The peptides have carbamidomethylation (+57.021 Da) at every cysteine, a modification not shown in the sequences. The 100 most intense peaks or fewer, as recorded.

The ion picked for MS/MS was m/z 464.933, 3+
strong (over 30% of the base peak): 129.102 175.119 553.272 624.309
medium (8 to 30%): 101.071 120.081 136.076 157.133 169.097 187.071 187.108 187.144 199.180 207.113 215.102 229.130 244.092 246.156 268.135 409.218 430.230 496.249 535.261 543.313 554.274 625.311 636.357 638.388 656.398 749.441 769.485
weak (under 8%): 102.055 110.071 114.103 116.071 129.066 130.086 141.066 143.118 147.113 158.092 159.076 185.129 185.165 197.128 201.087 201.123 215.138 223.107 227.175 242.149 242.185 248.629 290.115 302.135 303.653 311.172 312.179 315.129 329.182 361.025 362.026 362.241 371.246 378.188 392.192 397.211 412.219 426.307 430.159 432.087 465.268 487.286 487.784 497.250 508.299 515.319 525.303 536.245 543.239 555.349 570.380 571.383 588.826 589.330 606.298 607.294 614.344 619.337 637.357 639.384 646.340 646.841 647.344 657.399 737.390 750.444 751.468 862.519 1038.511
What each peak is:
- y5, 553.272
- y6, 624.309
- y1, 175.119
- b6, 656.398
- y4, 496.249
- imm(Y), 136.076
- a2, 199.180
- y5 13C, 554.274
- y3, 409.218
- y6 13C, 625.311
- b6-H2O, 638.388
- y2, 246.156
- AG-CO internal, 101.071
- KAET internal, 430.230
- y5-H2O, 535.261
- LA-CO internal, 157.133
- b7, 769.485
- TL-CO internal, 187.144
- y5-H2O++, 268.135
- y2-NH3, 229.130
- AG internal, 129.066
- y1-NH3, 158.092
- b6 13C, 657.399
- b2, 227.175
- LA internal, 185.129
- y6-H2O, 606.298
- y6-H2O++, 303.653
- b5, 555.349
- b7-H2O, 751.468
- y7, 737.390
- LK internal, 242.185
- b4, 426.307
- TL internal, 215.138
- y5-NH3, 536.245
- TL-H2O internal, 197.128
- y4++, 248.629
- AET internal, 302.135
- LAG internal, 242.149
- KAE internal, 329.182
- y3-NH3, 392.192
- AE internal, 201.087
- KAE-H2O internal, 311.172
- y4 13C, 497.250
- imm(E), 102.055
- y10, 1038.511
Suggested sequence: LLKAETLAGSYAR, almost certain, 99%
Modifications: none | Bonds covered: 11 of 12 | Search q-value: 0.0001 | Measured neutral mass: 1391.777 Da

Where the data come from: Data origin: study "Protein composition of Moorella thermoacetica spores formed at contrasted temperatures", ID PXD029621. The sample was taken from Moorella thermoacetica ATCC 39073. The digestion used trypsin. Fragmentation: HCD; instrument: Exactive Plus.